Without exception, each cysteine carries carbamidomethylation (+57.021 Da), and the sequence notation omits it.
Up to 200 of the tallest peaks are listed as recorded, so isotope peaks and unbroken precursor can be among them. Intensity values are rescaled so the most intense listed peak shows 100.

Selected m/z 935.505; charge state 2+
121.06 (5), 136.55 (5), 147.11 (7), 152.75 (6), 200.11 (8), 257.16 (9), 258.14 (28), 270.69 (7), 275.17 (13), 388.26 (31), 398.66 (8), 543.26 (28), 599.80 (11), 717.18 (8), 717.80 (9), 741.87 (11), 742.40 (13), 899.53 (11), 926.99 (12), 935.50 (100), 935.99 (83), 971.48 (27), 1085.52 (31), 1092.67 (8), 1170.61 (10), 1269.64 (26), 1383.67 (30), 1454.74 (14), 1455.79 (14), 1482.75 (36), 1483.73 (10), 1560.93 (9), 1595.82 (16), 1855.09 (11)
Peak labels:
y1	147.11
y2	275.17
y3	388.26
y8	899.53
b6	742.40
b8	971.48
b9	1085.52
b9++	543.26
b10++	599.80
b11	1269.64
b12	1383.67
b13	1482.75
b13++	741.87
b14	1595.82
y2-H2O	257.16
y2-NH3	258.14
prec-NH3++	926.99
prec++	935.50
Suggested sequence: IIRETENDNIANVLQK - 99%
Elemental formula: C79H136N24O28; Matched intensity: 67%; Backbone bonds with an ion: 9 of 15; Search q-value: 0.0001; From protein: Importin-7 isoform X1 (LOC113508374, A0A7E5X1V3); Species: Trichoplusia ni

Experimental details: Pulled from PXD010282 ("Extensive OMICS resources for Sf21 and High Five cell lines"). Organisms in this study: Spodoptera frugiperda and Trichoplusia ni. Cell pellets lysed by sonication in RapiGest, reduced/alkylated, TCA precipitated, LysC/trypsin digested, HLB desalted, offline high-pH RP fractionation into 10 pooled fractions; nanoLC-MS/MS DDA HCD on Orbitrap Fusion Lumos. Experimental condition: strain: High Five; material: cells; extract: tryptic peptides, high pH reversed-phase prefractionated; method: MaxQuant Andromeda peak list, HCD FTMS. Proteolysis: trypsin. The software merged each recognised isotope cluster into one peak at charge 1.